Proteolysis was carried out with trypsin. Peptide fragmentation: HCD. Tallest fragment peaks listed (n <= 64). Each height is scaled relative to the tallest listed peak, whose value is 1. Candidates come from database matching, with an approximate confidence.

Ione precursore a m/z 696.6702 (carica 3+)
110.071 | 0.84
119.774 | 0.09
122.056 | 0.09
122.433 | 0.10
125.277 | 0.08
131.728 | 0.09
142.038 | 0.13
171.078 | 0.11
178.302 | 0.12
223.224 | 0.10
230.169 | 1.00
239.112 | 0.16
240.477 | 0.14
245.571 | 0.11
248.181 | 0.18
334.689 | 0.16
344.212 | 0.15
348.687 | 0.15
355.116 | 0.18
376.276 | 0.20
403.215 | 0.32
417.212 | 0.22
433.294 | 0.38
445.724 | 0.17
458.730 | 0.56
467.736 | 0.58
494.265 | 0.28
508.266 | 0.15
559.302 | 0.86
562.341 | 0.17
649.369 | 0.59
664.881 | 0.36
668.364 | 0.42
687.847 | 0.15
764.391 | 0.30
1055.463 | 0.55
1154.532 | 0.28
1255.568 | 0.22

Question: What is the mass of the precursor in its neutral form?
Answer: 2086.989 Da = 3 × (m/z − 1.00728).

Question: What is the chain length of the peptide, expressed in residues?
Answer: It has 15 residues.

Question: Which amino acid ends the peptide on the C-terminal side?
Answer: Lysine (K)

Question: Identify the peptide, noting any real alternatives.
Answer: [+229.1629]-SGGQHHTVC[+57.0215]MDSEGK[+229.1629] (prob. 99%)

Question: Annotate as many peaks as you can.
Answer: imm. H 110.07 | whole tag 230.17 | int(HT) 239.11 | b5^2+ 348.69 | y1 376.28 | b6^2+ 417.21 | y2 433.29 | b7-H2O^2+ 458.73 | b7^2+ 467.74 | b8-H2O^2+ 508.27 | b4 559.30 | y3 562.34 | y4 649.37 | y5 764.39 | y7 1055.46 | y8 1154.53 | y9 1255.57

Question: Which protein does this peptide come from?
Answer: Regulator of chromosome condensation (RCC1, P18754, Homo sapiens), residues 300 to 314; it is shared, with other genes numbering 1.

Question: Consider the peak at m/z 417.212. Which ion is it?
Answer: The peak at m/z 417.212 is b6^2+: the first 6 residues (SGGQHH), charge 2+.

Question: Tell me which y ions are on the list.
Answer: y1, y2, y3, y4, y5, y7, y8 and y9.

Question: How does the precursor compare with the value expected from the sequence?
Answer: -2.0 ppm, based on a calculated m/z of 696.6716.